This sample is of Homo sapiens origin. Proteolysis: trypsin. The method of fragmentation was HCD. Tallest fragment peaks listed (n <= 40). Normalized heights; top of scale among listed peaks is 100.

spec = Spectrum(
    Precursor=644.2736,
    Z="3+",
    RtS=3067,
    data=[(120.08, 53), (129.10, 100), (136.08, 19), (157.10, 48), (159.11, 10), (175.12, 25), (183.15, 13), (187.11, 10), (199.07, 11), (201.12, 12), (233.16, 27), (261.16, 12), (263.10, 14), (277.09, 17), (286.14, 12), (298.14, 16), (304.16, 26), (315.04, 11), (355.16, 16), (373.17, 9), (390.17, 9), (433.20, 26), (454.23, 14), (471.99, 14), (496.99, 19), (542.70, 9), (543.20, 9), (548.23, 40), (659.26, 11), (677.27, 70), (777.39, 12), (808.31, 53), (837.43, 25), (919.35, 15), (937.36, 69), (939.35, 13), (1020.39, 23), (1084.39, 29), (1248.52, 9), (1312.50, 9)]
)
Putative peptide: GVESVFDIM(ox)EMEDEER, probability 99%
Theoretical neutral mass: 1929.7972 Da
Intensity explained: 77%
Source protein: U5 small nuclear ribonucleoprotein 200 kDa helicase (SNRNP200, O75643)
Protein positions: 1978-1993
Protein's organism: Homo sapiens
Assigned peaks: 120.08 = Imm-F | 129.10 = a2+ | 157.10 = b2+ | 159.11 = int SV-CO | 175.12 = y1+ | 187.11 = int SV | 263.10 = int FD | 277.09 = int M(ox)E | 286.14 = b3+ | 304.16 = y2+ | 355.16 = b4-H2O+ | 373.17 = b4+ | 390.17 = int IM(ox)E | 433.20 = y3+ | 454.23 = b5-H2O+ | 542.70 = y8++ | 543.20 = y8++ isotope | 548.23 = y4+ | 659.26 = y5-H2O+ | 677.27 = y5+ | 808.31 = y6+ | 919.35 = y7-H2O+ | 937.36 = y7+ | 1020.39 = y8-CH4SO+ | 1084.39 = y8+ | 1312.50 = y10+